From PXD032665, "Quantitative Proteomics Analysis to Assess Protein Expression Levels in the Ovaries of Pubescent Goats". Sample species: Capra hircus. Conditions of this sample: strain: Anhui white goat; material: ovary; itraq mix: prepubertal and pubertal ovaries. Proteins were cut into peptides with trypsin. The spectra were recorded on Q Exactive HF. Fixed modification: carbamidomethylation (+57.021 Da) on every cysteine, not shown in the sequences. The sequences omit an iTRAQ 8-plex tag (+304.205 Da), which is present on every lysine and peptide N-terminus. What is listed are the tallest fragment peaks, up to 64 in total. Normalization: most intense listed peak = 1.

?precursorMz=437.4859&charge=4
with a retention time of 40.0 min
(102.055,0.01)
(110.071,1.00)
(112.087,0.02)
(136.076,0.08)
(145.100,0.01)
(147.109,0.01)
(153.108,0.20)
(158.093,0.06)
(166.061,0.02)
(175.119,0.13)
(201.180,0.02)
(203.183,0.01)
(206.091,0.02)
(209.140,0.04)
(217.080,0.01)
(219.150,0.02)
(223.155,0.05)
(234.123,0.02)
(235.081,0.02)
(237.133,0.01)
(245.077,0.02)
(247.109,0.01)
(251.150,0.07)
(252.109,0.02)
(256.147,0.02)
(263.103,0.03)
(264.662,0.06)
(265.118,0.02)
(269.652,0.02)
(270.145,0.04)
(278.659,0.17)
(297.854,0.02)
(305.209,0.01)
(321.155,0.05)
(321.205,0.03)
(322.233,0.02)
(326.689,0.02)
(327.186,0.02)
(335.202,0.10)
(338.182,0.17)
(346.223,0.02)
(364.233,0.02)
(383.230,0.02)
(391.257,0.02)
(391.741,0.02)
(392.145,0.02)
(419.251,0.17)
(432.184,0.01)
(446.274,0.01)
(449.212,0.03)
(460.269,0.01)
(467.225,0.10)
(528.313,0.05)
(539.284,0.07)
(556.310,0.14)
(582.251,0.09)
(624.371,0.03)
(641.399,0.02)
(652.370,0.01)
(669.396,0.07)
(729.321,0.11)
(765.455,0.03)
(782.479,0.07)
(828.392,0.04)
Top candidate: NHLLHVFDEYR (prob. 0.99)
Mods: only the fixed ones; Molecular formula: C73[13C]7H119N22[15N]O21; Precursor error: -0.6 ppm; Intensity explained: 83%; Residues the ladder does not order: none
Matched peaks:
175.119  y1
338.182  y2
467.225  y3
582.251  y4
729.321  y5
828.392  y6
419.251  b1
556.310  b2
278.659  b2++
669.396  b3
335.202  b3++
782.479  b4
391.741  b4++
460.269  b5++
158.093  y1-NH3
321.155  y2-NH3
449.212  y3-H2O
539.284  b2-NH3
269.652  b2-H2O++
270.145  b2-NH3++
652.370  b3-NH3
326.689  b3-NH3++
765.455  b4-NH3
383.230  b4-NH3++
391.257  a1
528.313  a2
641.399  a3
209.140  int HV-CO
217.080  int DE-CO
223.155  int HL-CO
237.133  int HV
245.077  int DE
251.150  int HL
263.103  int FD
364.233  int HLL
392.145  int FDE
102.055  imm. E
110.071  imm. H
112.087  imm. R-NH3
136.076  imm. Y
305.209  whole tag